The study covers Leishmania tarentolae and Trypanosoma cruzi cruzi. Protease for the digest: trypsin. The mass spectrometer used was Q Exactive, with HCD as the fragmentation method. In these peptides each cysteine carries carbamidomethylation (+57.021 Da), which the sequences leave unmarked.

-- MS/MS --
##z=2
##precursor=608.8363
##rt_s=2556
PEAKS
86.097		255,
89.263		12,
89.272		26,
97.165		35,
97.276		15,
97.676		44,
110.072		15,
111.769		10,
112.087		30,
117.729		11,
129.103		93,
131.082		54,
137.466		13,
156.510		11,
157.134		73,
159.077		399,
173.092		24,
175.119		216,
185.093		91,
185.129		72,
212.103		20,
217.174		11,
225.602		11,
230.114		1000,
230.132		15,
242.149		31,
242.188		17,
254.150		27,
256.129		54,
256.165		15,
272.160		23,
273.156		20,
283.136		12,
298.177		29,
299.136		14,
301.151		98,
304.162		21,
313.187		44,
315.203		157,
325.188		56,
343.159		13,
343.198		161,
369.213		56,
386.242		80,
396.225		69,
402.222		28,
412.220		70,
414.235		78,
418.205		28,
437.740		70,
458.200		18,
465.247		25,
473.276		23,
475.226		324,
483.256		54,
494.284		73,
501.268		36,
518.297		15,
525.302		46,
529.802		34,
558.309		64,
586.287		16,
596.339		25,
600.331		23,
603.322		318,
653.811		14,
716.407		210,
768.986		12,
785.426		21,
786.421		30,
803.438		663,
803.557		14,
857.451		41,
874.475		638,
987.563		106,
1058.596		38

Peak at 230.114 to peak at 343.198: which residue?
The residue matching the gap of 113.084 is leucine or isoleucine (L/I), residue mass 113.084.

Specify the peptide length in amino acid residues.
Its length is 12 residues.

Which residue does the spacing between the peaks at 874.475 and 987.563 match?
Gap: 113.088 | Match: leucine or isoleucine (L/I) | Residue mass: 113.084

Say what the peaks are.
86.097: imm(L/I), 112.087: imm(R-NH3), 131.082: a2+, 157.134: int. AL-CO, 159.077: b2+, 175.119: y1+, 185.129: int. AL, 212.103: b3-H2O+, 230.114: b3+, 242.149: int. GAL, 242.188: int. LK, 254.150: int. LAS-H2O, 256.165: int. ALA, 272.160: int. LAS, 304.162: y2+, 313.187: int. GALA, 315.203: a4+, 325.188: b4-H2O+, 343.198: b4+, 386.242: a5+, 396.225: b5-H2O+, 402.222: y7++, 414.235: b5+, 418.205: y3+, 437.740: y8++, 458.200: y4-NH3+, 473.276: a6+, 475.226: y4+, 483.256: b6-H2O+, 494.284: y9++, 501.268: b6+, 529.802: y10++, 558.309: y11++, 596.339: b7-H2O+, 603.322: y5+, 716.407: y6+, 785.426: y7-H2O+, 803.438: y7+, 857.451: y8-NH3+, 874.475: y8+, 987.563: y9+, 1058.596: y10+

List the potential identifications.
TGALASLKGNER
Estimated probability: 0.99
Alternative assignments: nothing close

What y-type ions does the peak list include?
y1, y2, y3, y4, y5, y6, y7, y8, y9, y10 and y11.

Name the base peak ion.
The ion observed at m/z 230.114 is b3+. It represents the first 3 residues (TGA), charge 1+.

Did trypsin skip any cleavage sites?
1 altogether: after K8.